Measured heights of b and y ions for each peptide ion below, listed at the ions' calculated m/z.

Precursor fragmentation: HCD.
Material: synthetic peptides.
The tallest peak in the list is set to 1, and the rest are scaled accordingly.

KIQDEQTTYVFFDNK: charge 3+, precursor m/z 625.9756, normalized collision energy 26
1134.547 <0.06> [y9]
1107.532 <0.25> [b9]
1033.499 <0.19> [y8]
944.468 <0.28> [b8]
932.451 <0.57> [y7]
865.407 <0.08> [b14^2+]
843.421 <0.13> [b7]
769.388 <0.62> [y6]
742.373 <0.13> [b6]
670.320 <1.00> [y5]
614.314 <0.34> [b5]
523.251 <0.38> [y4]
485.272 <0.06> [b4]
422.214 <0.06> [b7^2+]
376.183 <0.15> [y3]
370.245 <0.08> [b3]
335.663 <0.06> [y5^2+]
261.156 <0.25> [y2]
147.113 <0.17> [y1]

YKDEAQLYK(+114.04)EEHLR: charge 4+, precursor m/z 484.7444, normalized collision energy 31
1088.548 <0.04> [y7]
925.485 <0.16> [y6]
848.415 <0.04> [b7]
735.331 <0.17> [b6]
700.868 <0.06> [y10^2+]
683.347 <0.45> [y5]
665.349 <0.07> [y9^2+]
607.272 <0.16> [b5]
601.320 <0.52> [y8^2+]
591.636 <0.04> [y13^3+]
554.305 <0.21> [y4]
544.778 <1.00> [y7^2+]
536.235 <0.10> [b4]
463.246 <0.44> [y6^2+]
425.262 <0.17> [y3]
407.193 <0.04> [b3]
401.216 <0.03> [y8^3+]
368.169 <0.06> [b6^2+]
363.521 <0.07> [y7^3+]
304.140 <0.07> [b5^2+]
292.166 <0.07> [b2]
288.203 <0.13> [y2]
277.656 <0.03> [y4^2+]
213.135 <0.02> [y3^2+]
175.119 <0.16> [y1]

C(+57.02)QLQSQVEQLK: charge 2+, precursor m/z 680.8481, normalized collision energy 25
1101.499 <0.07> [b9]
1072.600 <1.00> [y9]
959.516 <0.66> [y8]
831.457 <0.83> [y7]
744.425 <0.09> [y6]
616.366 <0.24> [y5]
530.239 <0.11> [b4]
517.298 <0.26> [y4]
402.181 <0.59> [b3]
388.255 <0.17> [y3]
289.096 <0.98> [b2]
260.197 <0.26> [y2]
147.113 <0.25> [y1]

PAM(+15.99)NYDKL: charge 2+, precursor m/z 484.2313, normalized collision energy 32
870.403 <0.93> [y7]
799.365 <0.52> [y6]
708.266 <0.78> [b6]
652.330 <0.40> [y5]
593.239 <0.31> [b5]
538.287 <0.27> [y4]
430.175 <0.47> [b4]
375.224 <0.24> [y3]
316.133 <0.90> [b3]
260.197 <0.89> [y2]
169.097 <1.00> [b2]
132.102 <0.36> [y1]

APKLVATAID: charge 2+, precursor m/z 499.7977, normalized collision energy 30
865.551 <0.02> [b9]
830.498 <0.03> [y8]
752.466 <1.00> [b8]
681.429 <0.20> [b7]
580.382 <0.12> [b6]
509.345 <0.09> [b5]
464.279 <0.02> [y9^2+]
410.276 <0.05> [b4]
376.737 <0.13> [b8^2+]
341.218 <0.07> [b7^2+]
297.192 <0.04> [b3]
247.129 <0.29> [y2]
169.097 <0.05> [b2]
134.045 <0.09> [y1]

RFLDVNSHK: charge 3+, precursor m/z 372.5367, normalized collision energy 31
745.399 <0.02> [b6]
699.342 <0.03> [y6]
631.356 <0.17> [b5]
584.315 <0.05> [y5]
532.288 <1.00> [b4]
485.247 <0.22> [y4]
417.261 <0.28> [b3]
371.204 <0.15> [y3]
304.177 <0.40> [b2]
292.661 <0.01> [y5^2+]
284.172 <0.13> [y2]
147.113 <0.03> [y1]

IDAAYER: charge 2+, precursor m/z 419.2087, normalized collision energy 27
724.326 <1.00> [y6]
609.299 <0.94> [y5]
538.262 <0.23> [y4]
467.225 <0.21> [y3]
304.162 <0.03> [y2]
300.155 <0.08> [b3]
229.118 <0.36> [b2]
175.119 <0.08> [y1]

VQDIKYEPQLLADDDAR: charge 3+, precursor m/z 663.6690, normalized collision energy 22
1214.642 <0.07> [b10]
1113.553 <0.02> [y10]
1101.557 <0.13> [b9]
1016.501 <0.01> [y9]
945.466 <0.03> [y16^2+]
888.442 <0.21> [y8]
881.436 <0.40> [y15^2+]
876.446 <0.16> [b7]
872.425 <0.03> [b15^2+]
823.923 <0.05> [y14^2+]
775.358 <0.54> [y7]
767.381 <0.04> [y13^2+]
747.404 <0.02> [b6]
699.885 <0.07> [b12^2+]
664.366 <0.41> [b11^2+]
662.274 <1.00> [y6]
607.824 <0.68> [b10^2+]
591.237 <0.35> [y5]
584.340 <0.02> [b5]
557.280 <0.20> [y10^2+]
551.282 <0.63> [b9^2+]
487.253 <0.04> [b8^2+]
476.210 <0.07> [y4]
456.245 <0.06> [b4]
444.725 <0.06> [y8^2+]
438.727 <0.01> [b7^2+]
388.183 <0.13> [y7^2+]
361.183 <0.03> [y3]
343.161 <0.07> [b3]
246.156 <0.12> [y2]
228.134 <0.29> [b2]

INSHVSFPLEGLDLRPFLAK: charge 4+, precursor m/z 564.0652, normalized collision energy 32
1468.852 <0.02> [y13]
1371.799 <0.02> [y12]
1258.715 <0.08> [y11]
1129.673 <0.09> [y10]
1072.651 <0.02> [y9]
1013.560 <0.02> [y18^2+]
995.531 <0.03> [b9]
962.010 <0.01> [b17^2+]
959.567 <0.09> [y8]
901.514 <0.08> [y16^2+]
882.447 <0.01> [b8]
851.980 <0.11> [y15^2+]
844.540 <0.13> [y7]
808.464 <0.03> [y14^2+]
785.394 <0.55> [b7]
734.930 <0.68> [y13^2+]
731.456 <0.03> [y6]
714.057 <0.13> [y19^3+]
686.403 <0.51> [y12^2+]
676.042 <0.04> [y18^3+]
647.031 <0.07> [y17^3+]
638.326 <0.13> [b6]
629.861 <1.00> [y11^2+]
575.355 <0.12> [y5]
565.340 <0.45> [y10^2+]
551.294 <0.09> [b5]
536.829 <0.03> [y9^2+]
490.289 <0.33> [y13^3+]
480.287 <0.05> [y8^2+]
452.225 <0.06> [b4]
441.727 <0.14> [b8^2+]
422.774 <0.66> [y7^2+]
393.201 <0.04> [b7^2+]
331.234 <0.03> [y3]
319.666 <0.03> [b6^2+]
228.134 <0.03> [b2]
218.150 <0.16> [y2]
147.113 <0.23> [y1]

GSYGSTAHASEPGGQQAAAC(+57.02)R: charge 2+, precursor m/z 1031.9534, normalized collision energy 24
1728.757 <0.08> [b19]
1515.646 <0.05> [b16]
1439.644 <0.27> [y14]
1302.586 <0.34> [y13]
1231.548 <0.38> [y12]
1144.516 <0.16> [y11]
1048.433 <0.84> [b11]
1015.474 <1.00> [y10]
959.927 <0.09> [y19^2+]
919.390 <0.12> [b10]
878.395 <0.13> [y18^2+]
849.884 <0.07> [y17^2+]
832.358 <0.37> [b9]
806.368 <0.11> [y16^2+]
761.321 <0.30> [b8]
755.844 <0.08> [y15^2+]
720.326 <0.30> [y14^2+]
676.320 <0.05> [y6]
406.187 <0.09> [y3]
335.150 <0.08> [y2]
175.119 <0.07> [y1]

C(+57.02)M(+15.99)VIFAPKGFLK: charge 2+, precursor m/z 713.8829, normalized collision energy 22
1280.653 <0.09> [b11]
1167.569 <0.07> [b10]
1119.693 <0.42> [y10]
1020.624 <0.61> [y9]
907.540 <1.00> [y8]
760.472 <0.43> [y7]
738.331 <0.24> [b6]
689.434 <0.44> [y6]
667.294 <0.19> [b5]
640.830 <0.04> [b11^2+]
633.868 <0.03> [y11^2+]
560.350 <0.06> [y10^2+]
520.226 <0.49> [b4]
464.287 <0.06> [y4]
407.142 <0.56> [b3]
308.073 <0.39> [b2]
260.197 <0.08> [y2]
147.113 <0.14> [y1]